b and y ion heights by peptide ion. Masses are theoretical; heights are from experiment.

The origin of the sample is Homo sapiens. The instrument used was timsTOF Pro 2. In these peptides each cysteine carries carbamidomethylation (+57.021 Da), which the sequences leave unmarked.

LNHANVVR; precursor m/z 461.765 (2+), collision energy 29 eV
    (558.336, 100) = y5
    (809.438, 93) = y7
    (695.395, 90) = y6
    (487.299, 49) = y4
    (274.187, 37) = y2
    (365.193, 33) = b3
    (436.230, 27) = b4
    (373.256, 26) = y3
    (649.342, 19) = b6
    (550.273, 12) = b5

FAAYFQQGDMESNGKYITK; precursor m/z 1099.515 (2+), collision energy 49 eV
    (524.308, 100) = y4
    (910.499, 79) = y8
    (600.282, 70) = b5
    (652.403, 63) = y5
    (1342.631, 51) = y12
    (728.340, 49) = b6
    (453.213, 44) = b4
    (1159.488, 35) = b10
    (1039.542, 24) = y9
    (709.424, 10) = y6

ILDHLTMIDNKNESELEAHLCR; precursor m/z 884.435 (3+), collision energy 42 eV
    (1030.480, 100) = y17++
    (1034.007, 99) = b18++
    (704.866, 89) = b12++
    (998.488, 60) = b17++
    (592.345, 55) = b5
    (1087.022, 54) = y18++
    (1027.499, 44) = y8
    (585.293, 41) = y4
    (1213.065, 41) = y20++
    (479.261, 33) = b4
    (1159.078, 30) = b20++
    (335.150, 8) = y2
    (1114.531, 7) = y9
    (1166.587, 7) = b10

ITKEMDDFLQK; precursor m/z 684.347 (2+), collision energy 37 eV
    (1025.461, 100) = y8
    (472.277, 93) = b4
    (388.255, 88) = y3
    (765.378, 83) = y6
    (603.317, 75) = b5
    (275.171, 72) = y2
    (896.418, 65) = y7
    (535.324, 60) = y4
    (718.344, 58) = b6
    (980.439, 57) = b8
    (1153.556, 52) = y9
    (833.371, 47) = b7
    (1254.604, 46) = y10
    (650.351, 44) = y5
    (1093.523, 18) = b9